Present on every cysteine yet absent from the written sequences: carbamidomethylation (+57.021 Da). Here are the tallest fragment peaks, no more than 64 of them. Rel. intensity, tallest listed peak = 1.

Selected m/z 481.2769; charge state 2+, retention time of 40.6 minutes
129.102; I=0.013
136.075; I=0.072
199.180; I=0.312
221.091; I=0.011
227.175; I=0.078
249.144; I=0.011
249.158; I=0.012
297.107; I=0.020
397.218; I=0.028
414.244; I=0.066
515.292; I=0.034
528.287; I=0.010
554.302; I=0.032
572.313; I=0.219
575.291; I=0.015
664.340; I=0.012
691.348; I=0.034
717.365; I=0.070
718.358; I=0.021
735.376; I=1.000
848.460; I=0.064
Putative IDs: {"LIYGTPRAA": "99%"}
Monoisotopic mass: 960.5393 Da
Mass error: -0.0 ppm
Intensity explained: 94%
Order taken from the database: P6-A9
Peaks accounted for:
129.102; I=0.013 unknown
136.075; I=0.072 immonium Y
199.180; I=0.312 a2
221.091; I=0.011 int(YG)
227.175; I=0.078 b2
249.144; I=0.011 y5-H2O++
249.158; I=0.012 unknown
297.107; I=0.020 unknown
397.218; I=0.028 y4-NH3
414.244; I=0.066 y4
515.292; I=0.034 y5
528.287; I=0.010 unknown
554.302; I=0.032 y6-H2O
572.313; I=0.219 y6
575.291; I=0.015 unknown
664.340; I=0.012 unknown
691.348; I=0.034 unknown
717.365; I=0.070 y7-H2O
718.358; I=0.021 unknown
735.376; I=1.000 y7
848.460; I=0.064 y8

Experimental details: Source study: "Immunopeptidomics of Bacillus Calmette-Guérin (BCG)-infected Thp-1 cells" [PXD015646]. Sample conditions: organism: Homo sapiens infected with Mycobacterium bovis BCG; strain: THP-1; material: macrophage-like cells (PMA-differentiated); treatment: infection with BCG-GFP; extract: HLA class I-bound peptides (W6/32 immunoprecipitation); fraction: pooled odd HPLC fractions. The workflow contained no protease digestion step. MS instrument: Orbitrap Fusion Lumos.